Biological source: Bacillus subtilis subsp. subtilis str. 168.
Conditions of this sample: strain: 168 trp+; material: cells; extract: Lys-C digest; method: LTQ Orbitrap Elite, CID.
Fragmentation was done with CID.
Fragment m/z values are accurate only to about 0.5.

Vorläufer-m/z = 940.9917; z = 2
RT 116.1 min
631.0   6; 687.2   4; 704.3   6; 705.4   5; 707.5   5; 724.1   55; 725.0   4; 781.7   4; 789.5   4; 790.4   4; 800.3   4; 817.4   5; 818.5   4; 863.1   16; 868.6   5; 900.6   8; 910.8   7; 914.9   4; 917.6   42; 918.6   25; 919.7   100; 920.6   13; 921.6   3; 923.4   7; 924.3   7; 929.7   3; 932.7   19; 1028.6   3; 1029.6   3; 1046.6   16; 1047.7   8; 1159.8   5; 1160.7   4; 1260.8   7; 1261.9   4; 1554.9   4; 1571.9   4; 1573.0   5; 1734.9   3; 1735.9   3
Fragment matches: 631.0 (y10 2+) | 704.3 (b6-H2O) | 707.5 (y5) | 724.1 (y12 2+) | 817.4 (b7-H2O) | 863.1 (y14 2+) | 900.6 (y7-NH3) | 917.6 (y7) | 918.6 (y7 M+1) | 1028.6 (y8-H2O) | 1046.6 (y8) | 1047.7 (y8 M+1) | 1159.8 (y9) | 1160.7 (y9 M+1) | 1260.8 (y10) | 1261.9 (y10 M+1) | 1554.9 (b13-NH3) | 1571.9 (b13) | 1573.0 (b13 M+1) | 1734.9 (b14) | 1735.9 (b14 M+1)
Peptide matches:
- (carb)-LYDGETLEPLRIQYK - very likely, 85%
Calculated monoisotopic mass: 1879.9680 Da; Error: +0.5 ppm; Intensity explained: 54%; Bonds covered: 9 of 14; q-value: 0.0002; Protein: Surfactin synthase subunit 1 (srfAA, P27206); Organism: Bacillus subtilis; Precursor neutral mass: 1879.969 Da